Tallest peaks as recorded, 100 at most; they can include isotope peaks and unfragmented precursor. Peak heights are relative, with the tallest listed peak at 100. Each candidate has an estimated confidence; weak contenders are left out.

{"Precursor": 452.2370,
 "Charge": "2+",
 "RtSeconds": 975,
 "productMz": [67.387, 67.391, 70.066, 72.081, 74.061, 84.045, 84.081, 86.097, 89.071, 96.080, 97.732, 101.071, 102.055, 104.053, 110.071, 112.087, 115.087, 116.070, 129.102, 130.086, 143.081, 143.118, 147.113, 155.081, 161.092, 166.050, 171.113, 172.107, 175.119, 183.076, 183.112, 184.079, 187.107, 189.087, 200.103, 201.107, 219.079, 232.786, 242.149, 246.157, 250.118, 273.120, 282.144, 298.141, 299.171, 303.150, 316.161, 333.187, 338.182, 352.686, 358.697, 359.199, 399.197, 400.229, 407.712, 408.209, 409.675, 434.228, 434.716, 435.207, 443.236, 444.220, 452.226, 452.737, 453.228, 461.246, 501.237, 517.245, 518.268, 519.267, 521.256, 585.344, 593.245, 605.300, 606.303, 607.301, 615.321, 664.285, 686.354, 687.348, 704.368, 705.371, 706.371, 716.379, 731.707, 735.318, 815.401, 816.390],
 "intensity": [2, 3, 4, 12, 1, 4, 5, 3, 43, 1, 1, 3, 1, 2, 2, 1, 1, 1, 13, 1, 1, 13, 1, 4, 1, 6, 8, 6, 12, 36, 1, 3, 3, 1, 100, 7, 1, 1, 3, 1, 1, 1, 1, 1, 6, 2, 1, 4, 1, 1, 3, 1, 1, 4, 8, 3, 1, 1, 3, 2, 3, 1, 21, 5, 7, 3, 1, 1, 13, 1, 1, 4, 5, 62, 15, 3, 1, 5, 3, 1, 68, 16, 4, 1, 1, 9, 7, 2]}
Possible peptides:
  AQVSGQSAR (99%)
PTMs: none
Molecular formula: C35H62N14O14
Matched intensity: 66%
Cleavages seen: 7 of 8
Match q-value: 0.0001
Interpreted peaks: 200.103 -> b2, 704.368 -> y7, 605.300 -> y6, 183.076 -> b2-17, 705.371 -> y7 M+1, 606.303 -> y6 M+1, 518.268 -> y5, 175.119 -> y1, 72.081 -> immonium V, 407.712 -> y8-18^2, 201.107 -> b2 M+1, 815.401 -> y8-17, 299.171 -> b3, 172.107 -> a2, 333.187 -> y3, 84.045 -> immonium Q-17, 706.371 -> y7 M+2, 101.071 -> immonium Q, 443.236 -> y4-18, 187.107 -> int(VS), 461.246 -> y4, 607.301 -> y6 M+2, 184.079 -> b2-17 M+1, 686.354 -> y7-18, 687.348 -> y7-17, 273.120 -> int(SGQ), 519.267 -> y5 M+1, 352.686 -> y7^2, 316.161 -> y3-17, 444.220 -> y4-17, 246.157 -> y2, 501.237 -> y5-17, 282.144 -> b3-17, 112.087 -> immonium R-17

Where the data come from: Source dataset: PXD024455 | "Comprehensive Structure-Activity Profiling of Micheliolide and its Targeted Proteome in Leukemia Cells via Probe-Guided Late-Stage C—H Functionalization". Biological source: Homo sapiens. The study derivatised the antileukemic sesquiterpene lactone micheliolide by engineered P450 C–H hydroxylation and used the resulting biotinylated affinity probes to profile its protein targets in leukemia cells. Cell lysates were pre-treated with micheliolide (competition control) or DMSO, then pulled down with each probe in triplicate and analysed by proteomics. Experimental condition: strain: M9-ENL1; material: cell lysate; extract: neutravidin pull-down with biotinylated micheliolide probe. The digestion used trypsin. The measurements used Q Exactive Plus as the mass spectrometer and HCD for fragmentation.